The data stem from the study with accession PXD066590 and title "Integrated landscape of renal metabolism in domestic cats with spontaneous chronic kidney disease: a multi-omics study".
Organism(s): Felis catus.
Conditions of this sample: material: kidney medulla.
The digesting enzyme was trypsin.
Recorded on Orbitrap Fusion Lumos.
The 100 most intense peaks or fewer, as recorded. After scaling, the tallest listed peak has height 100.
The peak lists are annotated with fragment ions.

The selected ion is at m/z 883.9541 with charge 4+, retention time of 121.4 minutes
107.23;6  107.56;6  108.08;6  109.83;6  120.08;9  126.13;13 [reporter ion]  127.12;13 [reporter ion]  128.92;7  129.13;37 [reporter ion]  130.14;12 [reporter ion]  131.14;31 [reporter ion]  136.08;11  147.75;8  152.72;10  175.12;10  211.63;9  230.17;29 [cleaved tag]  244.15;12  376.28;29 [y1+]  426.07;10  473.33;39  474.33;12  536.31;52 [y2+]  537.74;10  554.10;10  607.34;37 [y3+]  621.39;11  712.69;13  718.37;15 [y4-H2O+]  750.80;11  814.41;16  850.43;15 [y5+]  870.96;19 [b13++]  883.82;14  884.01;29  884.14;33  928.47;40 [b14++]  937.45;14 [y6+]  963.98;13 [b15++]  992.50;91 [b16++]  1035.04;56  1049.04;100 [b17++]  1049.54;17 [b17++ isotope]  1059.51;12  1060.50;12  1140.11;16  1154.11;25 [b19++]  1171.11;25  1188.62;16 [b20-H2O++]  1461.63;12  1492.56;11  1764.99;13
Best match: [Acetyl]-AATAPLRDC[Carbamidomethyl]QAWK[TMT6plex]DAGLPLSTTSNEAC[Carbamidomethyl]K[TMT6plex]
Certainty: 0.90
Monoisotopic mass: 3531.7856 Da
Precursor error: +0.5 ppm
Matched intensity: 57%
Backbone bonds with an ion: 11 of 27
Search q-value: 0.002
Protein match: Tetratricopeptide repeat protein 38 (TTC38, A0ABI8A2M0)
Residues: 2-29
Taxon: Felis catus
Measured neutral mass: 3531.787 Da
Order taken from the database: A1-K13, P18-L19, S20-T22, N24-E25